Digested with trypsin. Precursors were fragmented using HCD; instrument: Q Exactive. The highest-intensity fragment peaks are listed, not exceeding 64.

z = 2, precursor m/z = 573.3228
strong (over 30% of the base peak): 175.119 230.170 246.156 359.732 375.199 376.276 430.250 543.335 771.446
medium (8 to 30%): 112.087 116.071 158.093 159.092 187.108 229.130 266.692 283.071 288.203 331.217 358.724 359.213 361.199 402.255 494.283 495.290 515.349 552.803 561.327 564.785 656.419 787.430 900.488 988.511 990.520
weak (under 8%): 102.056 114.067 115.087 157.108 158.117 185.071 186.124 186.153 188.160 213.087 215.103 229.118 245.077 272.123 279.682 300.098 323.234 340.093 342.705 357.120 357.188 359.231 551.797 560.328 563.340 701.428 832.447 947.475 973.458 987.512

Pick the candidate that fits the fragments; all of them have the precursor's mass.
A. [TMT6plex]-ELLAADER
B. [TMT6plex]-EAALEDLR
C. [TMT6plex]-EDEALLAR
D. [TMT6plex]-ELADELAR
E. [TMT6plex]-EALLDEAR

Result: E, [TMT6plex]-EALLDEAR. Matching b and y ions: 4 for A, 5 for B, 5 for C, 6 for D and 10 for E.

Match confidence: 0.99
Peak labels: 230.170 -> intact tag, 246.156 -> y2, 175.119 -> y1, 771.446 -> b5, 375.199 -> y3, 430.250 -> b2, 543.335 -> b3, 158.093 -> y1-NH3, 359.213 -> b1, 900.488 -> b6, 656.419 -> b4, 331.217 -> a1, 229.130 -> y2-NH3, 112.087 -> Imm-R-NH3, 787.430 -> y7, 402.255 -> a2, 102.056 -> Imm-E, 357.188 -> y3-H2O, 157.108 -> y1-H2O, 229.118 -> internal LD, 245.077 -> internal DE